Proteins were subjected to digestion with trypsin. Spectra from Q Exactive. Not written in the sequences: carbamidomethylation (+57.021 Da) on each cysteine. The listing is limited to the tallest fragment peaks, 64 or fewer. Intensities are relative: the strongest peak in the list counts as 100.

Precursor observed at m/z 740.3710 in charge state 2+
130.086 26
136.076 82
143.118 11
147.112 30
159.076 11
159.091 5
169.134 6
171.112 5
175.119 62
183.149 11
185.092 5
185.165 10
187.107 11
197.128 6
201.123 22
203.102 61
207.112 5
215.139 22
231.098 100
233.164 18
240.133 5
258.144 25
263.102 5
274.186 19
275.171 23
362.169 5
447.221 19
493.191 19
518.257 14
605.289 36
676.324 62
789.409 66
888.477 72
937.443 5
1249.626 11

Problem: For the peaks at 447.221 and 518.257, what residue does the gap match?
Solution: The difference is 71.036, which corresponds to alanine (A), residue mass 71.037.

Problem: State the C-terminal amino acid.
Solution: Residue: lysine (K).

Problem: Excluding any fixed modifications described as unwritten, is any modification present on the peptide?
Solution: No reportable modification.

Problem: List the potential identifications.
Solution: TEFDVVLASAGDQK (prob. 99%)

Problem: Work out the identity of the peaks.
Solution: 231.098 [b2+] | 888.477 [y9+] | 789.409 [y8+] | 676.324 [y7+] | 203.102 [a2+] | 605.289 [y6+] | 147.112 [y1+] | 130.086 [y1-NH3+] | 258.144 [y2-NH3+] | 275.171 [y2+] | 493.191 [b4+] | 447.221 [y4+] | 518.257 [y5+] | 159.076 [internal-AS] | 263.102 [internal-FD] | 362.169 [internal-FDV]

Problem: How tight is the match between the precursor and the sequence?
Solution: From the calculated m/z, 740.3699, an error of +1.5 ppm follows.